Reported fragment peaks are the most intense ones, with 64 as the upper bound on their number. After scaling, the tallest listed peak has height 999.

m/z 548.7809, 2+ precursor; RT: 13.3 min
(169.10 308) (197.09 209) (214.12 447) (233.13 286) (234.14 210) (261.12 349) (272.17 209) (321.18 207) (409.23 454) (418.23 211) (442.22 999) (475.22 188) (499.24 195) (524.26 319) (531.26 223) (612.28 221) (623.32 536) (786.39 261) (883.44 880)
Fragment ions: b2-NH3 = 197.09, b2 = 214.12, PY-CO internal = 233.13, PY internal = 261.12, y2 = 272.17, y3 = 409.23, y7²⁺ = 442.22, PYVD internal = 475.22, y8²⁺ = 499.24, y4 = 524.26, PYVDH internal = 612.28, y5 = 623.32, y6 = 786.39, y7 = 883.44
Putative peptide: VNPYVDHPR
Conf.: near certain, 99%
Competing matches: n/a
Calculated monoisotopic mass: 1095.5461 Da | Mass error: +1.0 ppm | Intensity explained: 83% | Bonds covered: 7 of 8 | Protein match: Protein-methionine-sulfoxide reductase catalytic subunit MsrP (msrP, P76342) | Position in protein: 281-289 | Species: Escherichia coli | Precursor neutral mass: 1095.547 Da | Peptide ends: one end was not made by the enzyme | Residues the ladder does not order: P8-R9

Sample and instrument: The sample originates from Escherichia coli. Proteins were cut into peptides with trypsin. Mass spectrometer used: Orbitrap Astral.